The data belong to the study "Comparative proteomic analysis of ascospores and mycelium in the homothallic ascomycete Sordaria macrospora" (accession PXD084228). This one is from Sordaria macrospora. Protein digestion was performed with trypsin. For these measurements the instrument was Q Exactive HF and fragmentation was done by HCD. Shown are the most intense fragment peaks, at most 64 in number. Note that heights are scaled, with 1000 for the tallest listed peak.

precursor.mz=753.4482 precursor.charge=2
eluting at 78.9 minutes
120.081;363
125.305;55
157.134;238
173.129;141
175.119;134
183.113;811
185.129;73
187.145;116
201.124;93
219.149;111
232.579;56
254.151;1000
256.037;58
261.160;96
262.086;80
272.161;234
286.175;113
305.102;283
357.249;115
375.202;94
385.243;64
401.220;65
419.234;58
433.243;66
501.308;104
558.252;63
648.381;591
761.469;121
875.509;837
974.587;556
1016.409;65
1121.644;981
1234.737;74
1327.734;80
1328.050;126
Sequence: VTAIFVNIFGGIVR (0.99)
Molecular formula: C72H116N18O17; Theoretical neutral mass: 1504.8766 Da; Intensity explained: 85%; From protein: Succinate--CoA ligase [ADP-forming] subunit beta, mitochondrial (SMACR_00014, A0A8S8ZFW9); Organism: Sordaria macrospora; Neutral mass: 1504.882 Da; Order taken from the database: V1-T2, G10-V13
Ions assigned: 254.151 (b3-H2O+) | 1121.644 (y10+) | 875.509 (y8+) | 183.113 (b2-H2O+) | 648.381 (y6+) | 974.587 (y9+) | 120.081 (immonium F) | 157.134 (internal AI-CO) | 272.161 (b3+) | 173.129 (a2+) | 175.119 (y1+) | 761.469 (y7+) | 357.249 (a4+) | 286.175 (internal TAI) | 501.308 (y5+) | 261.160 (internal IF) | 375.202 (internal NIF) | 201.124 (b2+) | 1234.737 (y11+) | 185.129 (internal AI) | 433.243 (internal TAIF) | 385.243 (b4+)